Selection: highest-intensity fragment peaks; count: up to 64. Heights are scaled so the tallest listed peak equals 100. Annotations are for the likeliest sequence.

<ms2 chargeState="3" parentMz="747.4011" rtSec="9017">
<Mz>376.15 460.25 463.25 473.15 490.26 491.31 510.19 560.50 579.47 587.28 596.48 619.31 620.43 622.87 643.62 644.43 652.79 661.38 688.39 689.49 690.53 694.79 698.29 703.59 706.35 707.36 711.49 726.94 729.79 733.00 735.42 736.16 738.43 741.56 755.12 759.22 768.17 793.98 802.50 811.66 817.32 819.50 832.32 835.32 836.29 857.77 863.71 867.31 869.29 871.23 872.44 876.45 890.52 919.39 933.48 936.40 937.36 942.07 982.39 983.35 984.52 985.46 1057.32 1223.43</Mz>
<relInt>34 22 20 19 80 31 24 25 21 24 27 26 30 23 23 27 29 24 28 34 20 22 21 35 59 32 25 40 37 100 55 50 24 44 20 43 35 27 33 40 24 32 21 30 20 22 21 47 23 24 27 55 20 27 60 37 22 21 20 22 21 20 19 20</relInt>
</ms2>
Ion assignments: 376.15 y(1)+ | 490.26 y(2)+ | 491.31 y(2)+ iso1 | 587.28 b(10)-H2O++ | 596.48 b(10)++ | 619.31 y(3)+ | 652.79 b(11)++ | 703.59 b(12)++ | 706.35 y(4)+ | 707.36 y(4)+ iso1 | 741.56 p-H2O+++ | 768.17 b(13)++ | 811.66 b(14)++ | 817.32 y(5)-H2O+ | 835.32 y(5)+ | 836.29 y(5)+ iso1 | 876.45 b(15)++ | 919.39 y(6)-NH3+ | 936.40 y(6)+ | 937.36 y(6)+ iso1
First choice: IQHLEQLLESITESENK[TMT6plex], very strong, 99%
Error: -3.8 ppm | Taxon: Homo sapiens | Order taken from the database: I1-S10

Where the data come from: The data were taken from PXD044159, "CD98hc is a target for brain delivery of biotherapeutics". Sample source (organism): Homo sapiens. Proteins were digested with trypsin. Tandem mass spectra were obtained on Orbitrap Fusion by means of CID fragmentation. Fragment masses are of low resolution, good to about 0.5 m/z.